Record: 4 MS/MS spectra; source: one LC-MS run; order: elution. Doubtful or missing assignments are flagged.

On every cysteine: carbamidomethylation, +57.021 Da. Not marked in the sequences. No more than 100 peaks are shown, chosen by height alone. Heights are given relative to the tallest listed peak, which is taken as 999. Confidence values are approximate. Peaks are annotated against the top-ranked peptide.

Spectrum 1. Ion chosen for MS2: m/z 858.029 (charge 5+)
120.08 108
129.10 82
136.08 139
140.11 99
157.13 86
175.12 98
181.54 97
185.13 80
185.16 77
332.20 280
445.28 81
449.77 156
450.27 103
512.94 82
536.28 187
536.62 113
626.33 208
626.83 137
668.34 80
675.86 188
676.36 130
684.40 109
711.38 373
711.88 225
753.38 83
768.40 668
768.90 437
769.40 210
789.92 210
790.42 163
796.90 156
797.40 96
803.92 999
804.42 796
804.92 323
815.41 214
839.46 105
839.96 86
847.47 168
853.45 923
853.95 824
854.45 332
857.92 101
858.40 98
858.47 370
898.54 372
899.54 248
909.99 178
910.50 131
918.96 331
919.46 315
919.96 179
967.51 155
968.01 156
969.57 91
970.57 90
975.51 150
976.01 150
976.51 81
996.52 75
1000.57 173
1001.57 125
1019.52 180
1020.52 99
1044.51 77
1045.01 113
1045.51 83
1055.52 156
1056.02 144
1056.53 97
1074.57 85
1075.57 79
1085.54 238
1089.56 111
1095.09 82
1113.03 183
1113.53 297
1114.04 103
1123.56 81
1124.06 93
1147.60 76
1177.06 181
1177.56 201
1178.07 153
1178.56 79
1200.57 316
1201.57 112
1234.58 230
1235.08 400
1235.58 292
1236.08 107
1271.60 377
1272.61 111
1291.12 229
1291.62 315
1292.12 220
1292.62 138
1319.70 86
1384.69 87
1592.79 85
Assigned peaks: y1 = 175.12 | y6 = 684.40 | y7 = 847.47 | y9 = 1019.52 | y10 = 1147.60 | y12 = 1319.70 | y14++ = 753.38 | y15 = 1592.79 | y15++ = 796.90 | y17++ = 918.96 | y18++ = 975.51 | y19++ = 1055.52 | y20++ = 1113.03 | y22++ = 1177.06 | y23++ = 1234.58 | b1 = 185.13 | b11++ = 626.33 | b12++ = 675.86 | b13++ = 711.38 | b14++ = 768.40 | b15++ = 803.92 | b15+++ = 536.28 | b16++ = 853.45 | b17++ = 909.99 | b18++ = 967.51 | b24++ = 1291.12 | a1 = 157.13 | immonium Y = 136.08 | b15+++ M+1 = 536.62 | b11++ M+1 = 626.83 | b12++ M+1 = 676.36 | b13++ M+1 = 711.88 | b14++ M+1 = 768.90 | b14++ M+2 = 769.40 | y15++ M+1 = 797.40 | b15++ M+1 = 804.42 | b15++ M+2 = 804.92 | b16++ M+1 = 853.95 | b16++ M+2 = 854.45 | b17++ M+1 = 910.50 | y17++ M+1 = 919.46 | y17++ M+2 = 919.96 | b18++ M+1 = 968.01 | y18++ M+1 = 976.01 | y18++ M+2 = 976.51 | y9 M+1 = 1020.52 | y19++ M+1 = 1056.02 | y19++ M+2 = 1056.53 | y20++ M+1 = 1113.53 | y20++ M+2 = 1114.04 | y22++ M+1 = 1177.56 | y22++ M+2 = 1178.07 | y22++ M+3 = 1178.56 | y23++ M+1 = 1235.08 | y23++ M+2 = 1235.58 | y23++ M+3 = 1236.08 | b24++ M+1 = 1291.62 | b24++ M+2 = 1292.12 | b24++ M+3 = 1292.62
Peptide: (prop)-KPRPTRAEGSDVANAVLDGADCIMLSGETAKGDYPLEAVR
Estimated confidence: 55%
Could also be: K(prop)PRPTRAEGSDVANAVLDGADCIMLSGETAKGDYPLEAVR 30%
Too few site-determining ions to place the modification firmly.

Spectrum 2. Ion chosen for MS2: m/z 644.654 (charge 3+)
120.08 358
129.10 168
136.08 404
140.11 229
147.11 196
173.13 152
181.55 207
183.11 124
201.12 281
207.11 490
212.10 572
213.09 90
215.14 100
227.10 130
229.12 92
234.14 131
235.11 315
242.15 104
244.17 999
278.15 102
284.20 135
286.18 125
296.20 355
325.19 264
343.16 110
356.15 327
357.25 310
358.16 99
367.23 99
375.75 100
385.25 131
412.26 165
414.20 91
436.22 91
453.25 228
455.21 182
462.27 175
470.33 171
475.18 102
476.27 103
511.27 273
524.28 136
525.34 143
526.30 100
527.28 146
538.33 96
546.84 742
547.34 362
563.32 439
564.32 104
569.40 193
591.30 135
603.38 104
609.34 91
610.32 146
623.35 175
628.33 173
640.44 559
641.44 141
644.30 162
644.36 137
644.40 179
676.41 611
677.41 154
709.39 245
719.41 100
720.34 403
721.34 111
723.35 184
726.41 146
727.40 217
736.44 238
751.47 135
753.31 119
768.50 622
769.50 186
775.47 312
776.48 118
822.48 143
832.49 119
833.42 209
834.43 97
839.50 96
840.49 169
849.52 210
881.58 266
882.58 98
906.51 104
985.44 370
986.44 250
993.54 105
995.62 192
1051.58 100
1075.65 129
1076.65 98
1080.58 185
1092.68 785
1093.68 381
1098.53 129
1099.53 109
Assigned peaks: y1 = 147.11 | y2 = 278.15 | y3 = 462.27 | y4 = 563.32 | y5 = 676.41 | y6 = 775.47 | y7 = 906.51 | y8 = 993.54 | y9 = 1080.58 | b2 = 235.11 | b6 = 753.31 | y1-H2O = 129.10 | a2 = 207.11 | internal PEE = 356.15 | internal EEV = 358.16 | internal PEEV = 455.21 | immonium F = 120.08 | immonium Y = 136.08 | y4 M+1 = 564.32 | y5 M+1 = 677.41 | y6 M+1 = 776.48
Peptide: SFYPEEVSSMVLTK(prop)MK
Estimated confidence: 90%
Calculated mass: 1930.9420 Da

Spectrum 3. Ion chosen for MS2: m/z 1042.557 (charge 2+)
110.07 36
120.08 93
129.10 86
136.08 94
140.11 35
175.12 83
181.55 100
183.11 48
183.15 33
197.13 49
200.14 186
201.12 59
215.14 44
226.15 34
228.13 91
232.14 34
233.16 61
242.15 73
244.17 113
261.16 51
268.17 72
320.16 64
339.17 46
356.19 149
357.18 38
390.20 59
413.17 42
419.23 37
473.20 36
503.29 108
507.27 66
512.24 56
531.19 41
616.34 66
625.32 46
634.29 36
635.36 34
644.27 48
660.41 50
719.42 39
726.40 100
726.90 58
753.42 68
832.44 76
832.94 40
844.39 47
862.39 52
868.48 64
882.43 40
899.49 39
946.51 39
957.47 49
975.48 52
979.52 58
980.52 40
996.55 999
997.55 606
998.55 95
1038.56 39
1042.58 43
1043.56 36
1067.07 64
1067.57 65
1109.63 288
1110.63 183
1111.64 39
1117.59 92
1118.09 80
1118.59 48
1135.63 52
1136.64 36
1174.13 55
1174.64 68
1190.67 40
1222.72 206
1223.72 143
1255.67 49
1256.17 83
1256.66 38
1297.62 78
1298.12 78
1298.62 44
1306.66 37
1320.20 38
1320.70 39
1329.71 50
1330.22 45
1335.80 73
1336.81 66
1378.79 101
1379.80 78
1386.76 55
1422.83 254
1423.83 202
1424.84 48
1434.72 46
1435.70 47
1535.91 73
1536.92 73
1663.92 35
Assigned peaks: y1 = 175.12 | y4 = 503.29 | y7 = 899.49 | y8 = 996.55 | y9 = 1109.63 | y10 = 1222.72 | y11 = 1335.80 | y12 = 1422.83 | y13 = 1535.91 | b9 = 862.39 | b10 = 975.48 | y8-NH3 = 979.52 | b6-H2O = 531.19 | b7-H2O = 644.27 | b9-H2O = 844.39 | b10-H2O = 957.47 | internal DQI = 357.18 | y8-NH3 M+1 = 980.52 | y8 M+1 = 997.55 | y8 M+2 = 998.55 | y9 M+1 = 1110.63 | y9 M+2 = 1111.64 | y10 M+1 = 1223.72 | y11 M+1 = 1336.81 | y12 M+1 = 1423.83 | y12 M+2 = 1424.84 | y13 M+1 = 1536.92
Peptide: GN(deam)GTSMISLIIPPK(prop)DQISR
Estimated confidence: 90%
Calculated mass: 2083.0983 Da

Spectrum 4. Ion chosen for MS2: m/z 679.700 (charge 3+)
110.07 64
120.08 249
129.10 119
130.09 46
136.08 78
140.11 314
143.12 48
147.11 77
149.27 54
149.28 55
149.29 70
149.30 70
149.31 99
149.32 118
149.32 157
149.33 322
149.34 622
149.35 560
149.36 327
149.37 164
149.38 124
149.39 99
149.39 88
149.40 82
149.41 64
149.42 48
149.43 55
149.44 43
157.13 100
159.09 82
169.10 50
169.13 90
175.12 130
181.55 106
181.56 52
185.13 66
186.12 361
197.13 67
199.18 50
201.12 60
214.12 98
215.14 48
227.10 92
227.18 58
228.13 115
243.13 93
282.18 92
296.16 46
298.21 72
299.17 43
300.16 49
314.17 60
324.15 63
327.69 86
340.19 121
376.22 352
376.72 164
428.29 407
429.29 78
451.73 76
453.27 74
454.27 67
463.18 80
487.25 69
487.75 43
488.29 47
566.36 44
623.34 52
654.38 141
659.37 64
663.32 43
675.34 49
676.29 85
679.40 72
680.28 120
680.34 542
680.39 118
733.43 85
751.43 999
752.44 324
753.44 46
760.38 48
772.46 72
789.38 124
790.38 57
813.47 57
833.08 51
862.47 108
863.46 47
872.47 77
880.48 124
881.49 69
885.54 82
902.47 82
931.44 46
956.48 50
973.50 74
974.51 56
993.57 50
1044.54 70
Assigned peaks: y1 = 147.11 | y3 = 428.29 | y5 = 654.38 | y5++ = 327.69 | y6 = 751.43 | y6++ = 376.22 | y7 = 880.48 | y8 = 993.57 | b2 = 214.12 | b6 = 676.29 | b7 = 789.38 | b8 = 902.47 | b9 = 973.50 | b10 = 1044.54 | y1-H2O = 129.10 | y1-NH3 = 130.09 | y6-H2O = 733.43 | y7-H2O = 862.47 | b9-NH3 = 956.48 | a2 = 186.12 | internal EAI-H2O = 296.16 | internal AIL = 298.21 | internal EAI = 314.17 | internal EPP = 324.15 | internal LEP = 340.19 | internal FDEA = 463.18 | immonium F = 120.08 | y6++ M+1 = 376.72 | y3 M+1 = 429.29 | y6 M+1 = 752.44 | y6 M+2 = 753.44 | b7 M+1 = 790.38 | y7-H2O M+1 = 863.46 | y7 M+1 = 881.49 | b9 M+1 = 974.51
Peptide: NVFDEAILAALEPPEPK(prop)K
Estimated confidence: 90%
Calculated mass: 2036.0830 Da

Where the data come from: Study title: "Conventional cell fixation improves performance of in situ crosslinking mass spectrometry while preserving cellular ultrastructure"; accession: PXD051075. Organisms in this study: Escherichia coli and Homo sapiens. The study tests whether pre-fixing cells with 4% formaldehyde, optionally followed by Triton X-100 permeabilization, preserves cell structure and improves in situ protein labeling and crosslinking for crosslinking mass spectrometry. These runs are monovalent NHS-ester labeling experiments in A549 lung carcinoma cells, comparing live cells with formaldehyde-fixed and fixed plus permeabilized cells, to measure the percent of the proteome labeled. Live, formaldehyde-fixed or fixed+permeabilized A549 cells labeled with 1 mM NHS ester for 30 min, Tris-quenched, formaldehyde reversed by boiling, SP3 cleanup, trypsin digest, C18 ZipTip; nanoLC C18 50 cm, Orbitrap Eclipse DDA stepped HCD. Conditions of this sample: strain: A549; material: cells; treatment: no fixation; dose: 1 mM labeling reagent; time: 30 min labeling; medium: Ham's F-12K with 10% FBS. The protease here was trypsin. Acquisition: HCD on Orbitrap Eclipse.